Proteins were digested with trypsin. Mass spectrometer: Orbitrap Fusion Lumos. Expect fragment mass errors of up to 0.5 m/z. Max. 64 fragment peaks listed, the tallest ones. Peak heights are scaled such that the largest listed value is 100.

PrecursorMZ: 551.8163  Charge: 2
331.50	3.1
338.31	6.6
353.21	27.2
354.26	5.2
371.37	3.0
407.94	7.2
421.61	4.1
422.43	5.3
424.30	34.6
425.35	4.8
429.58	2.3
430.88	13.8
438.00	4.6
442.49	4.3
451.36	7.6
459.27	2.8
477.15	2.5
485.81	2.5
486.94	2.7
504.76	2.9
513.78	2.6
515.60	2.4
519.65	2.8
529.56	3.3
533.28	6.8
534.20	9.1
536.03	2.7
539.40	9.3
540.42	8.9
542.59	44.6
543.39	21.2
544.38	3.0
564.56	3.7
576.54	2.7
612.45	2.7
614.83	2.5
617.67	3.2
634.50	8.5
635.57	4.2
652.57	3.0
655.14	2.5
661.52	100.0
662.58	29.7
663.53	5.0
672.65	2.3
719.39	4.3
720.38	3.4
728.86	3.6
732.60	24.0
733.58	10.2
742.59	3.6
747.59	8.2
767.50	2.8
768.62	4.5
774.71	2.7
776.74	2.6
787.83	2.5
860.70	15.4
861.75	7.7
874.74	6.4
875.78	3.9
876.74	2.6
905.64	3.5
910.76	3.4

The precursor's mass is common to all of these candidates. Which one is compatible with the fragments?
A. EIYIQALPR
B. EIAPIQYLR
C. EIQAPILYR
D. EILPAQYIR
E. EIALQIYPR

C, that is, EIQAPILYR.

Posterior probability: 0.99
Ions assigned:
m/z 338.31: y2
m/z 353.21: b3-18
m/z 371.37: b3
m/z 424.30: b4-18
m/z 430.88: y7^2+
m/z 451.36: y3
m/z 539.40: b5
m/z 542.59: p-18^2+
m/z 634.50: b6-18
m/z 635.57: b6-18 isotope
m/z 661.52: y5
m/z 662.58: y5 isotope
m/z 732.60: y6
m/z 733.58: y6 isotope
m/z 747.59: b7-18
m/z 860.70: y7
m/z 861.75: y7 isotope